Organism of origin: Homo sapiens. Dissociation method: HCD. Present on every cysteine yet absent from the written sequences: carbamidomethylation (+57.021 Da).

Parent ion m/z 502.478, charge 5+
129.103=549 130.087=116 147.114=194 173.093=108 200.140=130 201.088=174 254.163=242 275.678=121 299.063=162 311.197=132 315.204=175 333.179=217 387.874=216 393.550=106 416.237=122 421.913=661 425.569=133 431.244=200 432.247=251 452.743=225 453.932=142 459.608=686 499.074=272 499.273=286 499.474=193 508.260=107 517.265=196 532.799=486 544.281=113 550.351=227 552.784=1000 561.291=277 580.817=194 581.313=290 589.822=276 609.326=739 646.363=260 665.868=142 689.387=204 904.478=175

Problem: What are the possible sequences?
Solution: PRPAKAEEGKNILAESQKEVGEK - 99%

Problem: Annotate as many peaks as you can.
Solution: 129.10 -> y1-H2O, 130.09 -> y1-NH3, 147.11 -> y1, 173.09 -> internal-AE-CO, 200.14 -> internal-AK, 201.09 -> internal-AE, 254.16 -> b2, 275.68 -> b5²⁺, 311.20 -> b6²⁺, 333.18 -> y3, 393.55 -> b11³⁺, 431.24 -> b12³⁺, 432.25 -> y4, 452.74 -> y8²⁺, 499.07 -> p-NH3⁵⁺, 499.27 -> p-NH3⁵⁺ M+1, 499.47 -> p-NH3⁵⁺ M+2, 508.26 -> y9-H2O²⁺, 517.27 -> y9²⁺, 532.80 -> b10²⁺, 550.35 -> b5, 552.78 -> y10²⁺, 561.29 -> y5, 580.82 -> b11-H2O²⁺, 581.31 -> b11-NH3²⁺, 589.82 -> b11²⁺, 609.33 -> y11²⁺, 646.36 -> b12²⁺, 665.87 -> y12²⁺, 689.39 -> y6, 904.48 -> y8

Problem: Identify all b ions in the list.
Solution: b2, b5, b6, b10, b11 and b12.

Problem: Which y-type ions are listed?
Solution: y1, y3, y4, y5, y6, y8, y9, y10, y11 and y12.